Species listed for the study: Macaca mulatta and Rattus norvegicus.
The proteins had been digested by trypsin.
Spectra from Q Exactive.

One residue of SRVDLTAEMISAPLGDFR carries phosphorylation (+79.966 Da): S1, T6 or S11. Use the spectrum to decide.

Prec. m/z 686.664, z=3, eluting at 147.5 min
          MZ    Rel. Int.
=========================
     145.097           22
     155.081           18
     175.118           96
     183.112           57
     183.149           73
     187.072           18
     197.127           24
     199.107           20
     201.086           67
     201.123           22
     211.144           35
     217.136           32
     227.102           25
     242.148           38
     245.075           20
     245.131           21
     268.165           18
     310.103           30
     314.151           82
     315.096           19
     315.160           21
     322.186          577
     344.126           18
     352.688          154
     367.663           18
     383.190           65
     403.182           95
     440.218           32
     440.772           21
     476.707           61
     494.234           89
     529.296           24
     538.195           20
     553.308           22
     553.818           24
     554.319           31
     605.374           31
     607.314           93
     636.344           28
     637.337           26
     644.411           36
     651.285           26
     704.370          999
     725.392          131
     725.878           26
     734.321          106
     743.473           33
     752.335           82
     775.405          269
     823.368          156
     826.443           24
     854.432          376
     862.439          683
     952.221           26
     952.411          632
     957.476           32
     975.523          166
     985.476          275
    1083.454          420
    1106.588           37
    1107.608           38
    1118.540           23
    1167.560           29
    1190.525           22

Modification site S1, peptide S[Phospho]RVDLTAEMISAPLGDFR. Modification at S1 explains b4 at 538.195 and b5 at 651.285; modification at T6 does not. When tested against y8 at 862.439, b8 at 952.411 and b9 at 1083.454, the placement at S1 holds and the placement at S11 does not.

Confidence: 0.99
Peak annotations:
175.118  y1
322.186  y2
494.234  y4
607.314  y5
704.370  y6
352.688  y6++
775.405  y7
862.439  y8
975.523  y9
538.195  b4
651.285  b5
752.335  b6
823.368  b7
952.411  b8
476.707  b8++
1083.454  b9
440.218  b4-H3PO4
553.308  b5-H3PO4
734.321  b6-H2O
367.663  b6-H2O++
725.392  b7-H3PO4
403.182  b7-H2O++
854.432  b8-H3PO4
985.476  b9-H3PO4
183.112  int IS-H2O
183.149  int PL-CO
201.086  int AE
201.123  int IS
211.144  int PL
217.136  int MI-CO
245.131  int MI
268.165  int PLG
383.190  int PLGD